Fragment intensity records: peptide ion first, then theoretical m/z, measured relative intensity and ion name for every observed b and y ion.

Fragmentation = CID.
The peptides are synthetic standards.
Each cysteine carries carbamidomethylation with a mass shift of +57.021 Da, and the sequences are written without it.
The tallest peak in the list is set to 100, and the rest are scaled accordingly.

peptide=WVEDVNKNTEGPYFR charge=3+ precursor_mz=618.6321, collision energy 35
243.1290 1 y3++
286.1550 10 b2
291.6554 3 y4++
320.1661 2 y5++
322.1874 1 y2
384.6874 1 y6++
415.1976 2 b3
435.2112 2 y7++
436.2191 1 b7++
485.2507 2 y3
492.2327 1 y8++
493.2405 1 b8++
530.2245 3 b4
543.7643 6 b9++
556.2802 2 y9++
582.3035 11 y4
608.2856 15 b10++
613.3016 1 y10++
629.2930 3 b5
636.7964 3 b11++
639.3250 29 y5
662.8359 6 y11++
685.3228 1 b12++
720.3493 11 y12++
743.3359 1 b6
766.8544 2 b13++
768.3675 10 y6
784.8706 100 y13++
834.4048 7 y14++
840.3887 1 b14++
869.4152 3 y7
871.4308 2 b7
983.4581 1 y8
985.4738 1 b8
1086.5215 1 b9
1111.5531 1 y9
1215.5641 1 b10
1272.5854 1 b11

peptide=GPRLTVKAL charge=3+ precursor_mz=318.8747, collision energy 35
132.1019 1 y1
155.0815 1 b2
156.0949 1 b3++
166.1206 1 y3++
203.1390 1 y2
212.6370 2 b4++
215.6548 3 y4++
263.1608 21 b5++
266.1787 5 y5++
311.1826 2 b3
312.6950 100 b6++
331.2340 9 y3
376.7425 1 b7++
400.7713 11 y7++
412.2610 11 b8++
424.2667 3 b4
430.3024 23 y4
449.2976 2 y8++
525.3143 3 b5
531.3501 4 y5
624.3828 1 b6
644.4341 1 y6

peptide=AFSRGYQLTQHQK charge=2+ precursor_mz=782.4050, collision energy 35
275.1714 5 y2
412.2303 17 y3
462.2403 7 b8++
462.2459 7 b4
519.2674 2 b5
523.2749 5 y8++
540.2889 7 y4
576.7935 4 b10++
629.8362 1 y10++
641.3365 17 y5
645.3229 28 b11++
673.3522 7 y11++
682.3307 10 b6
709.3522 100 b12++
754.4206 17 y6
810.3893 12 b7
882.4792 6 y7
923.4734 22 b8
1024.5210 19 b9
1045.5425 5 y8
1102.5640 8 y9
1152.5796 50 b10
1258.6650 1 y10
1289.6385 34 b11
1345.6971 1 y11
1417.6971 1 b12

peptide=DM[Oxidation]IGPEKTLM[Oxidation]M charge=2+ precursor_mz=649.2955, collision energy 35
263.0696 15 b2
297.0937 16 y2
320.1638 9 y5++
376.1537 8 b3
394.1864 3 b7++
410.1778 18 y3
433.1751 16 b4
433.2115 16 y7++
501.2522 7 b9++
511.2255 11 y4
518.2643 31 y9++
530.2279 6 b5
574.7700 100 b10++
591.7820 58 y10++
639.3204 15 y5
659.2705 8 b6
768.3630 11 y6
787.3655 16 b7
865.4158 26 y7
888.4131 31 b8
922.4373 24 y8
1001.4972 30 b9
1035.5214 17 y9
1148.5326 7 b10
1182.5568 1 y10

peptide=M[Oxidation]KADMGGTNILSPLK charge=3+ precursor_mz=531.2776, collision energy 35
174.0910 1 b3++
179.1284 1 y3++
222.6445 1 y4++
260.1969 5 y2
276.1376 2 b2
279.1865 2 y5++
297.1247 2 b5++
335.7285 2 y6++
347.1747 2 b3
354.1462 3 b7++
357.2496 13 y3
392.7500 9 y7++
404.6700 9 b8++
443.2738 13 y8++
444.2816 57 y4
461.6915 12 b9++
462.2017 13 b4
518.2335 64 b10++
557.3657 100 y5
565.8156 23 y11++
574.7756 31 b11++
618.2916 14 b12++
623.3290 6 y12++
650.2637 7 b6
658.8476 13 y13++
666.8179 11 b13++
670.4498 14 y6
707.2851 4 b7
722.8951 6 y14++
723.3600 12 b14++
784.4927 10 y7
808.3328 5 b8
885.5404 2 y8
922.3757 4 b9
942.5618 1 y9
999.5833 1 y10
1035.4598 1 b10
1148.5438 1 b11
1332.6287 1 b13

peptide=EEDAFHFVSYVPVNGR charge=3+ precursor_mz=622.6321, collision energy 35
223.1295 1 y4++
232.1404 1 y2
259.0925 1 b2
271.6559 17 y5++
321.1901 3 y6++
346.1833 3 y3
365.1456 1 b6++
374.1194 1 b3
402.7218 1 y7++
438.6798 1 b7++
445.1565 3 b4
445.2518 3 y4
446.2378 2 y8++
488.2140 2 b8++
495.7720 1 y9++
531.7300 1 b9++
542.3045 100 y5
592.2249 1 b5
613.2617 9 b10++
637.8356 1 y11++
641.3729 4 y6
662.7958 38 b11++
711.3223 2 b12++
711.3699 2 y12++
729.2839 1 b6
804.4019 5 y14++
804.4363 5 y7
817.8779 1 b14++
846.3887 1 b15++
876.3522 1 b7
891.4683 3 y8
975.4207 1 b8
990.5367 1 y9
1062.4528 1 b9
1225.5160 3 b10
1324.5845 3 b11

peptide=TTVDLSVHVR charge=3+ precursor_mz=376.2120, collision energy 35
175.1190 6 y1
203.1026 9 b2
206.1268 1 y3++
255.6610 1 y4++
274.1874 1 y2
299.1770 1 y5++
302.1711 1 b3
355.7190 100 y6++
411.2463 1 y3
413.2325 10 y7++
417.1980 1 b4
427.2243 1 b8++
462.7667 71 y8++
510.3147 1 y4
513.2905 6 y9++
530.2820 1 b5
597.3467 1 y5
617.3141 1 b6
710.4308 1 y6
825.4577 1 y7

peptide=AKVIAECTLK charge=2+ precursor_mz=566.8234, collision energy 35
200.1394 23 b2
242.1681 1 b5++
260.1969 1 y2
299.2078 19 b3
306.6894 1 b6++
325.6625 1 y5++
361.1811 2 y6++
361.2445 2 y3
386.7047 1 b7++
412.2918 16 b4
437.2286 1 b8++
467.2573 1 y8++
483.3289 8 b5
493.7706 1 b9++
521.2752 12 y4
531.3048 12 y9++
612.3715 6 b6
650.3178 20 y5
721.3549 59 y6
772.4022 2 b7
834.4390 87 y7
873.4499 2 b8
933.5074 100 y8
986.5339 8 b9
1061.6023 1 y9

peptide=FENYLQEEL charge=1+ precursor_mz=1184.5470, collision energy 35
390.1871 2 y3
391.1612 8 b3
518.2457 13 y4
554.2245 8 b4
631.3297 18 y5
667.3086 20 b5
794.3931 21 y6
795.3672 36 b6
908.4360 21 y7
924.4098 58 b7
1037.4786 4 y8
1053.4524 100 b8

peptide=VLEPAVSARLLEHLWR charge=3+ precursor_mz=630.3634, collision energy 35
181.1028 1 y2++
213.1598 6 b2
306.1743 1 y4++
342.2024 4 b3
361.1983 1 y2
427.2376 1 y6++
439.2551 1 b4
462.2691 1 b9++
474.2823 2 y3
510.2922 2 b5
518.8111 1 b10++
561.8302 1 y8++
575.3531 3 b11++
597.3488 8 y9++
609.3607 10 b6
611.3412 21 y4
639.8745 2 b12++
640.8647 4 y10++
690.3989 3 y11++
696.3926 3 b7
708.4039 4 b13++
740.3839 2 y5
764.9459 3 b14++
767.4298 1 b8
774.4439 100 y13++
838.9652 72 y14++
853.4679 4 y6
857.9856 2 b15++
895.5072 9 y15++
923.5309 1 b9
966.5519 1 y7
1036.6150 1 b10
1122.6531 1 y8
1149.6990 1 b11
1278.7416 1 b12

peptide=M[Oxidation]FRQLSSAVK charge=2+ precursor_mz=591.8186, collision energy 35
246.1448 16 y5++
246.1812 16 y2
295.1111 4 b2
317.2183 8 y3
346.6811 3 b5++
390.1971 7 b6++
404.2504 13 y4
433.7131 8 b7++
444.7667 5 y8++
451.2122 16 b3
469.2317 16 b8++
491.2824 9 y5
518.3009 7 y9++
518.7659 7 b9++
579.2708 5 b4
604.3665 5 y6
692.3549 12 b5
732.4250 11 y7
779.3868 24 b6
866.4189 12 b7
888.5261 2 y8
937.4560 84 b8
1035.5946 3 y9
1036.5244 100 b9